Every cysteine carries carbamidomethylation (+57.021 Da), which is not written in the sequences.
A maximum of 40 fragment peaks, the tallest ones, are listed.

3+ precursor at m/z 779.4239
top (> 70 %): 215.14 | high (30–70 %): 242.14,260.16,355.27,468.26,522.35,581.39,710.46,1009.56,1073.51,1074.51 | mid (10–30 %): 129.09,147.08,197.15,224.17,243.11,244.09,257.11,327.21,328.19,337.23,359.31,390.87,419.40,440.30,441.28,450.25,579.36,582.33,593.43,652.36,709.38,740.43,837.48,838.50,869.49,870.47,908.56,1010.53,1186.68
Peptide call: ELPGSIIIAGAGAIGM(ox)EFAYVLK (confident)
Mods: oxidation on M16; Chemical formula: C108H174N24O31S; Bonds covered: 10 of 22; Measured neutral mass: 2335.250 Da
Peaks accounted for: a2 (215.14), y9 (1073.51), y9 isotope (1074.51), y2-H2O (242.14), y4 (522.35), b7 (710.46), y2 (260.16), y1-H2O (129.09), y1 (147.08), y6 (740.43), y7 (869.49), y5 (593.43), y3 (359.31), y10 (1186.68), b15-H2O++ or b15-NH3++ (652.36), b6-H2O (579.36)

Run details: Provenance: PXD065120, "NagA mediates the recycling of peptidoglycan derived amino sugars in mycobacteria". Source species: Mycolicibacterium smegmatis. Sample details: material: whole cells; medium: Middlebrook 7H9; time: mid-exponential phase (OD600 0.8); genotype: nagA deletion mutant. The digesting enzyme was trypsin. Measurements were performed with Orbitrap Fusion as the instrument. The fragment scans are low resolution (about ±0.5 m/z).